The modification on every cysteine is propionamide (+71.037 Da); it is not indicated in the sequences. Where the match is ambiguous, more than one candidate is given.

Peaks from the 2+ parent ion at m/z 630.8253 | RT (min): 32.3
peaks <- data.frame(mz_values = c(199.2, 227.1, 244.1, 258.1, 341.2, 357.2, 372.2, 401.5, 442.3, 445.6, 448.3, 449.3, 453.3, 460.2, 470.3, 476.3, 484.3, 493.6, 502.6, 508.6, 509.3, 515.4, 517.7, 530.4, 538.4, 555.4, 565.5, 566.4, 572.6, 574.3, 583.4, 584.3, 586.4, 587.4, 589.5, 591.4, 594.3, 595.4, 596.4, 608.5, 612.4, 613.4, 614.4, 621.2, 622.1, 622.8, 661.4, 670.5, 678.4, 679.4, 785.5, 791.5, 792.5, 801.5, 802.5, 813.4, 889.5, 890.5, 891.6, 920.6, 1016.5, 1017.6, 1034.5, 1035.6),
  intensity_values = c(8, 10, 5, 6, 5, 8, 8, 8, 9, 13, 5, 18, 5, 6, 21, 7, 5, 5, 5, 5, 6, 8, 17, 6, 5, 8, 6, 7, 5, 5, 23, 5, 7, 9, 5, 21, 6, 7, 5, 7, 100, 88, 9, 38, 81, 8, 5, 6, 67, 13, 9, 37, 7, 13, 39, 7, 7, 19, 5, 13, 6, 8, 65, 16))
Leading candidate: IINELSDNNTK
Chance of being right: 99%
Also possible: none found
Mods: none
Calculated monoisotopic mass: 1259.6357 Da
Matched intensity: 47%
Backbone bonds with an ion: 6 of 10
Taxon: Clostridioides difficile
Precursor neutral mass: 1259.636 Da
Annotated peaks: {"476.3": "y4", "591.4": "y5 +D", "678.4": "y6 +S", "791.5": "y7 +L", "920.6": "y8 +E", "1034.5": "y9 +N", "517.7": "y9++", "227.1": "b2 +II", "341.2": "b3 +N", "470.3": "b4 +E", "583.4": "b5 +L", "670.5": "b6 +S", "785.5": "b7 +D", "661.4": "y6-NH3", "1016.5": "y9-H2O", "453.3": "b4-NH3", "566.4": "b5-NH3", "199.2": "a2", "442.3": "a4", "555.4": "a5", "622.1": "p-H2O++", "584.3": "b5 isotope", "679.4": "y6 isotope", "792.5": "y7 isotope", "1035.6": "y9 isotope"}

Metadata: Species of origin: Clostridioides difficile 630. Sample details: strain: 630Δerm; material: cells; extract: cytosolic protein fraction; medium: brain heart infusion (BHI) complex medium; time: late exponential phase; internal standard: 15N-labelled cells grown on 15N-CDCM. The digesting enzyme was trypsin. The spectra come from LTQ Orbitrap Velos, and fragmentation was by CID. The fragment scans are low resolution (about ±0.5 m/z).